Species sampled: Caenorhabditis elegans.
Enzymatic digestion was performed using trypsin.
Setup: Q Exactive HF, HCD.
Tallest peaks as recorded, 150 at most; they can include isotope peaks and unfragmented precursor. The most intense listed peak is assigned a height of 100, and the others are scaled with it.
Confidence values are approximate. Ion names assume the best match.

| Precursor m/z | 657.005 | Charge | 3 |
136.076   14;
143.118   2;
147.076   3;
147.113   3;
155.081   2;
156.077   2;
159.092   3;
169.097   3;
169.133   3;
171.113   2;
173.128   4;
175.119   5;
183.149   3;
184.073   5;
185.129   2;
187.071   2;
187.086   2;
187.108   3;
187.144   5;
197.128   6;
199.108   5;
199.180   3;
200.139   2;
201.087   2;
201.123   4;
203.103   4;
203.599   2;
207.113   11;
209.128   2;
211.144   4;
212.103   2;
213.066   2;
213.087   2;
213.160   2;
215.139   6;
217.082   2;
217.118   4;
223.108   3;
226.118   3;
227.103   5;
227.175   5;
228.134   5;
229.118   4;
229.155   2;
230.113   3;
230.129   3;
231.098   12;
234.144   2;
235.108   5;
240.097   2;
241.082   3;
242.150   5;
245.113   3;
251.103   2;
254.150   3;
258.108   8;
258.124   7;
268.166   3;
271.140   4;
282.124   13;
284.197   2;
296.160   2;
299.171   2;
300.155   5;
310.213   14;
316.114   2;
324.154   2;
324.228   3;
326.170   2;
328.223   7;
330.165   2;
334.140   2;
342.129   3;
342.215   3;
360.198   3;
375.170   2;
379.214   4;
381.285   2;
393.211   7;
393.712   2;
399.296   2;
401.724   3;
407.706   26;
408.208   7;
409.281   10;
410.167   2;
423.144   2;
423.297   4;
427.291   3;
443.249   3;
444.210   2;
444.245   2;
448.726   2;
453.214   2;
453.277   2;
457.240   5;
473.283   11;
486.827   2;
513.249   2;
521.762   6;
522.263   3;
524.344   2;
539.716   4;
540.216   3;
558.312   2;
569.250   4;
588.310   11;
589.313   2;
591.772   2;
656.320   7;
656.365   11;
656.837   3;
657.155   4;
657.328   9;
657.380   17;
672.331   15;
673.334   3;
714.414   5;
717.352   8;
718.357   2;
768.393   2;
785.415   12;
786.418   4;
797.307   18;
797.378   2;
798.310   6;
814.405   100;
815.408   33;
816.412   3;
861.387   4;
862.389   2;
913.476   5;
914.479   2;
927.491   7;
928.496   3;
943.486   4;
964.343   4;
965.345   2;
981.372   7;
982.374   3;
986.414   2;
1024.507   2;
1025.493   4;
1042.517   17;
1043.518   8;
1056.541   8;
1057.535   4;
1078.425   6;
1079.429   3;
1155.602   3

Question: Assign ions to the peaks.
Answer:
175.119 y(1)
183.149 IP-CO internal
185.129 IA internal
199.108 PE-CO internal
200.139 NL-CO internal
201.123 DI-CO internal
211.144 IP internal
217.082 SE internal
227.103 PE internal
228.134 NL internal
229.118 DI internal
230.113 QE-CO internal
240.097 QE-H2O internal
242.150 LQ internal
258.108 QE internal
299.171 IAN internal
300.155 DIA internal
342.129 PED internal
342.215 b(2)
360.198 y(3)
393.211 b(6)^2
393.712 b(6)^2 isotope
407.706 y(7)^2
408.208 y(7)^2 isotope
444.210 SENL internal
448.726 b(7)-NH3^2
457.240 b(7)^2
473.283 y(4)
513.249 b(8)-NH3^2
521.762 b(8)^2
522.263 b(8)^2 isotope
588.310 y(5)
589.313 y(5) isotope
672.331 b(5)
673.334 b(5) isotope
717.352 y(6)
718.357 y(6) isotope
768.393 b(6)-NH3
785.415 b(6)
786.418 b(6) isotope
797.378 y(7)-NH3
814.405 y(7)
815.408 y(7) isotope
816.412 y(7) 2nd isotope
913.476 b(7)
914.479 b(7) isotope
927.491 y(8)
928.496 y(8) isotope
1024.507 b(8)-H2O
1025.493 b(8)-NH3
1042.517 b(8)
1043.518 b(8) isotope
1056.541 y(9)
1057.535 y(9) isotope
1155.602 b(9)

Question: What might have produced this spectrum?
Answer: VK[+114.0429]SENLQEIPEDIANR, 99%

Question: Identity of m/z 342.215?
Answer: The peak at m/z 342.215 is assigned to b(2), which represents the first 2 residues (VK), charge 1+.

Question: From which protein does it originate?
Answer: Protein unc-87 (unc-87, P37806), residues 265 to 280.

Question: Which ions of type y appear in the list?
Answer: y1, y3, y4, y5, y6, y7, y8 and y9.